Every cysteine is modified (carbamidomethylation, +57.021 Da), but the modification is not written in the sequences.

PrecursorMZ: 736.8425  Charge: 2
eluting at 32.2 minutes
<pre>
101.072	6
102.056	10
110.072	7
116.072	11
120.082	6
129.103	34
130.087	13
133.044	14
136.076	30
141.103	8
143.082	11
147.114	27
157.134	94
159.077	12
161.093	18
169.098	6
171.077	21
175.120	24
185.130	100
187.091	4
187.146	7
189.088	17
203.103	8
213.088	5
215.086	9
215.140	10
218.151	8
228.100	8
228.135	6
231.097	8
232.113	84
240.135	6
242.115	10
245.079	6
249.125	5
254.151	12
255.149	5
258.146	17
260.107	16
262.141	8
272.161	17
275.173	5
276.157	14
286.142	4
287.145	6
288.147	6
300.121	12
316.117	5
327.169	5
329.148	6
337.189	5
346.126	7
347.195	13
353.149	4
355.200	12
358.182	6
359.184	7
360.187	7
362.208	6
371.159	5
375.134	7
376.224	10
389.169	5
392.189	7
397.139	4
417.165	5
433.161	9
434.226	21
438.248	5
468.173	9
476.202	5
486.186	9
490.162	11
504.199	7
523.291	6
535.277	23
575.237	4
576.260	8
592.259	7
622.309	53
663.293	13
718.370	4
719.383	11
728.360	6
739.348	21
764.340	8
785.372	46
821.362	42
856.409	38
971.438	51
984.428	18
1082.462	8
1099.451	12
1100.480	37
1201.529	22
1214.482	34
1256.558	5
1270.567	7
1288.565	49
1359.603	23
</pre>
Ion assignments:
147.114: y(1) +K
276.157: y(2) +E
347.195: y(3) +A
434.226: y(4) +S
535.277: y(5) +T
622.309: y(6) +S
785.372: y(7) +Y
856.409: y(8) +A
971.438: y(9) +D
1100.480: y(10) +E
1201.529: y(11) +T
1288.565: y(12) +S
1359.603: y(13) +A
185.130: b(2) +IA
272.161: b(3) +S
129.103: y(1)-H2O
130.087: y(1)-NH3
258.146: y(2)-H2O
1082.462: y(10)-H2O
592.259: y(11)-H2O++
254.151: b(3)-H2O
355.200: b(4)-H2O
157.134: a(2)
159.077: internal AS
161.093: internal ST-CO
171.077: internal ST-H2O
189.088: internal ST
203.103: internal TE-CO
213.088: internal TE-H2O
231.097: internal TE
245.079: internal ED
316.117: internal EDA
346.126: internal TED
389.169: internal ASTE
417.165: internal TEDA
433.161: internal STED
102.056: imm. E
136.076: imm. Y
Best candidate: IASTEDAYSTSAEK (confidence 0.99)
Modified residues: none
Chemical formula: C61H97N15O27
Intensity explained: 58%
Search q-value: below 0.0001
Protein match: Ist2p (IST2, A0A1D8PE41)
Protein's organism: Candida albicans
Order taken from the database: none
Further peaks fit a co-eluting peptide: CVDDYGTSGCSPR/2 at m/z 737.29, with y(1) 175.120, b(2) 260.107, b(3) 375.134, b(4) 490.162, y(5) 576.260, y(6) 663.293, y(7) 764.340, y(8) 821.362, y(9) 984.428, y(10) 1099.451, y(11) 1214.482

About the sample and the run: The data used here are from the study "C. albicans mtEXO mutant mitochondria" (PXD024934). Origin (species): Candida albicans. Conditions of this sample: material: isolated mitochondria; extract: FASP trypsin digest. Proteins were proteolysed with trypsin. The instrument was LTQ Orbitrap Elite, and the fragmentation method was HCD.